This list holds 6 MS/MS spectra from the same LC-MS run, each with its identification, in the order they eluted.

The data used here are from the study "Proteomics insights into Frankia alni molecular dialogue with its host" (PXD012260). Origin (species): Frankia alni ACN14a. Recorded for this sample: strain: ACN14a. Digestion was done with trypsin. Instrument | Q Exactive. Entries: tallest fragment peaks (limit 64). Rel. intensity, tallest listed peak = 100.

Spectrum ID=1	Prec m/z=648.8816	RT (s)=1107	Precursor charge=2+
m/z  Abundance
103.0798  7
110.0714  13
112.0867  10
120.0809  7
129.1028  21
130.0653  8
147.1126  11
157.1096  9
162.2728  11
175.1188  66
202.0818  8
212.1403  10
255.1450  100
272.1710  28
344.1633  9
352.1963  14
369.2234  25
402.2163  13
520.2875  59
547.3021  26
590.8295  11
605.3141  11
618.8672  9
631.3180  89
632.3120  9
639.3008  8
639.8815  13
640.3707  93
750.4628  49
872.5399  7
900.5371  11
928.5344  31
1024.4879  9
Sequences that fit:
  VSGFRPGKVPPR (90%)
PTMs: none; Theoretical neutral mass: 1295.7462 Da; Neutral mass: 1295.749 Da
Explained peaks: 175.1188 [y1]; 272.1710 [y2]; 369.2234 [y3]; 750.4628 [y7]; 547.3021 [b5]; 928.5344 [b9]; 157.1096 [y1-H2O]; 255.1450 [y2-NH3]; 352.1963 [y3-NH3]; 590.8295 [y11-NH3(2+)]; 900.5371 [a9]; 640.3707 [prec-NH3(2+)]; 112.0867 [imm(R-NH3)]; 120.0809 [imm(F)]

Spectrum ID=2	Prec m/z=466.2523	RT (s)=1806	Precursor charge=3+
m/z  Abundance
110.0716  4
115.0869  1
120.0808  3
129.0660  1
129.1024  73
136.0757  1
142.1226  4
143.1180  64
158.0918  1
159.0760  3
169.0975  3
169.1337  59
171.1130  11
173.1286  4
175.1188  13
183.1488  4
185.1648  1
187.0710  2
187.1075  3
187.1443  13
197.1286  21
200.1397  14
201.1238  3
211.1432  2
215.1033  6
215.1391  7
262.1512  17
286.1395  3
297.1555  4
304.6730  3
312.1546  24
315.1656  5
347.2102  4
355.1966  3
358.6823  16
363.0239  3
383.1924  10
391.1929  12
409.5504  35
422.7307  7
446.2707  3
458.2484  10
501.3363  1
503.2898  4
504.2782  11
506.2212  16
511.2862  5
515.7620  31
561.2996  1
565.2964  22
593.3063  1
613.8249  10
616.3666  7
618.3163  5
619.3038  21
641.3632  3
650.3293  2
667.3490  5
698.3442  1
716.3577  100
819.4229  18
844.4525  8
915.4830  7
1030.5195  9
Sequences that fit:
  GIPVDAKPLDESR (99%)
PTMs: none; Theoretical neutral mass: 1395.7358 Da; Neutral mass: 1395.735 Da
Explained peaks: 175.1188 [y1]; 262.1512 [y2]; 391.1929 [y3]; 506.2212 [y4]; 619.3038 [y5]; 716.3577 [y6]; 358.6823 [y6(2+)]; 844.4525 [y7]; 422.7307 [y7(2+)]; 915.4830 [y8]; 458.2484 [y8(2+)]; 1030.5195 [y9]; 515.7620 [y9(2+)]; 565.2964 [y10(2+)]; 613.8249 [y11(2+)]; 409.5504 [y11(3+)]; 171.1130 [b2]; 446.2707 [b9(2+)]; 158.0918 [y1-NH3]; 698.3442 [y6-H2O]; 143.1180 [a2]; 159.0760 [int(DA-CO)]; 169.1337 [int(PV-CO)]; 183.1488 [int(IP-CO)]; 187.0710 [int(DA)]; 187.1075 [int(VD-CO)]; 197.1286 [int(PV)]; 200.1397 [int(AK)]; 211.1432 [int(IP)]; 215.1033 [int(VD)]; 286.1395 [int(VDA)]; 312.1546 [int(PVD)]; 315.1656 [int(DAK)]; 383.1924 [int(PVDA)]; 511.2862 [int(PVDAK)]

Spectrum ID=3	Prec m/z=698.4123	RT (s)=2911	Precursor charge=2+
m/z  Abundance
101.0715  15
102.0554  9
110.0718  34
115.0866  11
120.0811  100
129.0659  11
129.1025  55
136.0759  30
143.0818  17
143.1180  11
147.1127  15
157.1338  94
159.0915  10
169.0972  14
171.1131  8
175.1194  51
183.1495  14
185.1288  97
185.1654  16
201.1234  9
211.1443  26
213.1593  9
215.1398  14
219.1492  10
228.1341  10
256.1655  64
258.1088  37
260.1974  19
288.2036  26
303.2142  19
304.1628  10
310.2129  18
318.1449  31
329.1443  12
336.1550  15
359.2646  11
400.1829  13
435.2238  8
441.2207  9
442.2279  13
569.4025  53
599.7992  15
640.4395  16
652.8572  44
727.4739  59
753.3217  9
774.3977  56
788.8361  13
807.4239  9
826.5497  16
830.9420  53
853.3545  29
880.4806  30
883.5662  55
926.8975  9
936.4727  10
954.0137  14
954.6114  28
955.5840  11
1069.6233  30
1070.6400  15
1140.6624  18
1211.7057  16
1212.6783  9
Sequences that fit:
  AIAADAGVSAPLVLK (99%)
PTMs: none; Theoretical neutral mass: 1394.8133 Da; Neutral mass: 1394.810 Da
Explained peaks: 147.1127 [y1]; 260.1974 [y2]; 359.2646 [y3]; 569.4025 [y5]; 640.4395 [y6]; 727.4739 [y7]; 826.5497 [y8]; 883.5662 [y9]; 954.6114 [y10]; 1069.6233 [y11]; 1140.6624 [y12]; 1211.7057 [y13]; 185.1288 [b2]; 256.1655 [b3]; 442.2279 [b5]; 129.1025 [y1-H2O]; 157.1338 [a2]; 228.1341 [int(AGV)]; 258.1088 [int(AAD)]; 310.2129 [int(PLV)]; 329.1443 [int(AADA)]

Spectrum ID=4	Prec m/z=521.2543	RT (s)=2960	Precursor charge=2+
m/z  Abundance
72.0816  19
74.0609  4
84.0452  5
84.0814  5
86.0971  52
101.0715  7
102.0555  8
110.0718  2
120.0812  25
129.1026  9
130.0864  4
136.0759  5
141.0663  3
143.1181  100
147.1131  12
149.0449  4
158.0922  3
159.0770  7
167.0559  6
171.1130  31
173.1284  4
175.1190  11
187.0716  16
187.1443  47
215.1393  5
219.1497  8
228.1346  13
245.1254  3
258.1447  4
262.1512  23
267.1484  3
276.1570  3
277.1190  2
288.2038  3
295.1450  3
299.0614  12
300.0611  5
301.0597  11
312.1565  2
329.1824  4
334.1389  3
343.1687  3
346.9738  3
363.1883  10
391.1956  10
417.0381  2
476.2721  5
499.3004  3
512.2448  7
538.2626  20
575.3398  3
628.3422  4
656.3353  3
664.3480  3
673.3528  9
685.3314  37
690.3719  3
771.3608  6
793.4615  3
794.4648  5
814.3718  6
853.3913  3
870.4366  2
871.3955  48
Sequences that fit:
  GLGEFFESR (99%)
PTMs: none; Theoretical neutral mass: 1040.4927 Da; Neutral mass: 1040.494 Da
Explained peaks: 175.1190 [y1]; 262.1512 [y2]; 391.1956 [y3]; 538.2626 [y4]; 685.3314 [y5]; 343.1687 [y5(2+)]; 814.3718 [y6]; 871.3955 [y7]; 171.1130 [b2]; 228.1346 [b3]; 158.0922 [y1-NH3]; 245.1254 [y2-NH3]; 853.3913 [y7-H2O]; 143.1181 [a2]; 512.2448 [prec-H2O(2+)]; 159.0770 [int(GE-CO)]; 187.0716 [int(GE)]; 267.1484 [int(FF-CO)]; 277.1190 [int(EF)]; 295.1450 [int(FF)]; 334.1389 [int(GEF)]; 84.0452 [imm(E-H2O)]; 86.0971 [imm(L/I)]; 102.0555 [imm(E)]; 120.0812 [imm(F)]

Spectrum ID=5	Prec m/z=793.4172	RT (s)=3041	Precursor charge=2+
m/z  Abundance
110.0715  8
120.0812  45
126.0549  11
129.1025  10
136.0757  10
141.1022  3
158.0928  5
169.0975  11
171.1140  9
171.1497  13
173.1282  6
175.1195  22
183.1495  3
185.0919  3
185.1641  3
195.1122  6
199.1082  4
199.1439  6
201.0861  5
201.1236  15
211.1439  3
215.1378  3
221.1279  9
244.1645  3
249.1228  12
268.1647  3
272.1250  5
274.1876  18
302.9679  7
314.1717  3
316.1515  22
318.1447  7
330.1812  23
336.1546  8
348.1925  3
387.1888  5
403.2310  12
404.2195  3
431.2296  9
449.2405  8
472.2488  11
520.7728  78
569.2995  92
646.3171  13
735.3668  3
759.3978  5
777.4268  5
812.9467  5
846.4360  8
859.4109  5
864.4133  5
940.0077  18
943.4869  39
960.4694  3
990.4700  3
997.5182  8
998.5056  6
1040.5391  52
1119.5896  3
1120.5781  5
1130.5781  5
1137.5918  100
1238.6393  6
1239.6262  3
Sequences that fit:
  LSFTPPPSLGADEVR (99%)
PTMs: none; Theoretical neutral mass: 1584.8148 Da; Neutral mass: 1584.820 Da
Explained peaks: 175.1195 [y1]; 274.1876 [y2]; 403.2310 [y3]; 646.3171 [y6]; 759.3978 [y7]; 846.4360 [y8]; 943.4869 [y9]; 472.2488 [y9(2+)]; 1040.5391 [y10]; 520.7728 [y10(2+)]; 1137.5918 [y11]; 569.2995 [y11(2+)]; 1238.6393 [y12]; 201.1236 [b2]; 348.1925 [b3]; 449.2405 [b4]; 158.0928 [y1-NH3]; 1119.5896 [y11-H2O]; 330.1812 [b3-H2O]; 431.2296 [b4-H2O]; 173.1282 [a2]; 171.1140 [int(LG)]; 185.0919 [int(PS)]; 195.1122 [int(PP)]; 199.1082 [int(TP)]; 221.1279 [int(FT-CO)]; 249.1228 [int(FT)]; 318.1447 [int(SFT-H2O)]; 336.1546 [int(SFT)]; 120.0812 [imm(F)]

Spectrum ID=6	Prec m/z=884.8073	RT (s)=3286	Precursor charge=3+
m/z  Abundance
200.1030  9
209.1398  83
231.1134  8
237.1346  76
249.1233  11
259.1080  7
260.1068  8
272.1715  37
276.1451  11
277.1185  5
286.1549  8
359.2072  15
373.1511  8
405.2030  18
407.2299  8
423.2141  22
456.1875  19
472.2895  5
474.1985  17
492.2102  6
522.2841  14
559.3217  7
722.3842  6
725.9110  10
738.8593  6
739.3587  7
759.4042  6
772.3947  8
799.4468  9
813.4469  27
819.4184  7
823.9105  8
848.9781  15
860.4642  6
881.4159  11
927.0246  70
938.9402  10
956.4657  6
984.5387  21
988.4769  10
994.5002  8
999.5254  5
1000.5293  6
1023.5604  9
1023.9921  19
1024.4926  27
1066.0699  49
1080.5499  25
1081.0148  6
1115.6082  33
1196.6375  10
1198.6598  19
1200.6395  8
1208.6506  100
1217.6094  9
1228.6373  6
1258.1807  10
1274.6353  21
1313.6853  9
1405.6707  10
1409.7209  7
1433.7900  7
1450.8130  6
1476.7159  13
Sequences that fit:
  HVWVYDGVVFPTIGLNAVAGREPR (90%)
PTMs: none; Theoretical neutral mass: 2651.3972 Da; Neutral mass: 2651.400 Da
Explained peaks: 272.1715 [y2]; 1450.8130 [y14]; 725.9110 [y14(2+)]; 799.4468 [y15(2+)]; 848.9781 [y16(2+)]; 927.0246 [y18(2+)]; 1066.0699 [y20(2+)]; 1115.6082 [y21(2+)]; 1208.6506 [y22(2+)]; 1258.1807 [y23(2+)]; 237.1346 [b2]; 423.2141 [b3]; 522.2841 [b4]; 956.4657 [b8]; 1433.7900 [y14-NH3]; 405.2030 [b3-H2O]; 209.1398 [a2]; 286.1549 [int(VW)]